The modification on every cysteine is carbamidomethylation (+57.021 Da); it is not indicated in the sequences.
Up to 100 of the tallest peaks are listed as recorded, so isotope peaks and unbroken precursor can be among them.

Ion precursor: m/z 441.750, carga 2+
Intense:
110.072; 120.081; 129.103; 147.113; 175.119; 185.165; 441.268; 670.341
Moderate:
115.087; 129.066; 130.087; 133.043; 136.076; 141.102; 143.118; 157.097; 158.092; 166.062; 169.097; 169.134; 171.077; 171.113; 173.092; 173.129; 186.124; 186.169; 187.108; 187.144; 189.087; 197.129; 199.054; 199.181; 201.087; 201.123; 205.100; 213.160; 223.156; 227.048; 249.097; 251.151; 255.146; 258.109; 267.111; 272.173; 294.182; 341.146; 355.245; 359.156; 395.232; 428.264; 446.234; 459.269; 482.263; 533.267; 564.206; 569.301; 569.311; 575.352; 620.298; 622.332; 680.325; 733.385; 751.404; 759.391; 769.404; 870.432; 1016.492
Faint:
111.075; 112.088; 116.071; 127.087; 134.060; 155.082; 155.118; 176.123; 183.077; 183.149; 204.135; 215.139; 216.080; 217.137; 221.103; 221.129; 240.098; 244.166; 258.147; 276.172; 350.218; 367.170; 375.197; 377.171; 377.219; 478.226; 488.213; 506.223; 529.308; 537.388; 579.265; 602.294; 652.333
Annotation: 120.081 (Imm-F); 129.103 (y1-H2O+); 130.087 (y1-NH3+); 147.113 (y1+); 185.165 (a2+); 186.169 (a2+ isotope); 213.160 (b2+); 276.172 (y2-H2O+); 294.182 (y2+); 377.219 (y3-H2O+); 395.232 (y3+); 482.263 (y4+); 569.301 (y5+); 652.333 (y6-H2O+); 670.341 (y6+); 751.404 (y7-H2O+); 769.404 (y7+)
Sequences that fit:
1) LVTSSTFK | very high
Molecular formula: C40H67N9O13
Calculated mass: 881.4858 Da
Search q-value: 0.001
Specificity: one end was not made by the enzyme

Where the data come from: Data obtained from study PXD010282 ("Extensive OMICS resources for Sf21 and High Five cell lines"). The study covers Spodoptera frugiperda and Trichoplusia ni. Conditions of this sample: strain: Sf21; material: cells; extract: tryptic peptides, high pH reversed-phase prefractionated; method: MaxQuant Andromeda peak list, HCD FTMS. Proteolysis: trypsin. These are deconvoluted peaks, so an ion of higher charge, the precursor included, can appear at its 1+ m/z.